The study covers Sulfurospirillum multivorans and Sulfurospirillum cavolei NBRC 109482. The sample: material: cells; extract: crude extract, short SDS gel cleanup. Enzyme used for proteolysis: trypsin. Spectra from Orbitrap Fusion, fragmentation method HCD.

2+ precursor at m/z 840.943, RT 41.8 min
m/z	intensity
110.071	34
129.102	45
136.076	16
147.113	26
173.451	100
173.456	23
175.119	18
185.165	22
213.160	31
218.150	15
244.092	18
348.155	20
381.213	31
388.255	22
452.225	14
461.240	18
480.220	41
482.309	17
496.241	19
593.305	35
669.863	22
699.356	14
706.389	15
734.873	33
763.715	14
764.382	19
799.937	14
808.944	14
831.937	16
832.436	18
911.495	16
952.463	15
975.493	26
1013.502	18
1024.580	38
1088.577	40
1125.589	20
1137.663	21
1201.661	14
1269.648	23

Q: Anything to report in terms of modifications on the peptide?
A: Yes. Present: oxidation on M8.

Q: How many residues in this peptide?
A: Number of residues: 15.

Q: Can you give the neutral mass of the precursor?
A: 1679.871 Da, found by subtracting 1.00728 from the m/z and multiplying the difference by 2.

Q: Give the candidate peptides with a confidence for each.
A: ENVHILSM[+15.9949]SATPIPR
Probability: 98%

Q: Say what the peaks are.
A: 110.071 (imm H), 175.119 (y1), 244.092 (b2), 452.225 (a4), 461.240 (ILSM[+15.9949] internal), 480.220 (b4), 482.309 (y4), 593.305 (b5), 669.863 (y12(2+)), 706.389 (b6), 808.944 (prec-CH4SO(2+)), 831.937 (prec-H2O(2+)), 832.436 (prec-H2O(2+) M+1), 911.495 (y9-CH4SO), 975.493 (y9), 1024.580 (y10-CH4SO), 1088.577 (y10), 1137.663 (y11-CH4SO), 1201.661 (y11)

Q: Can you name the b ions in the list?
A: b2, b4, b5 and b6.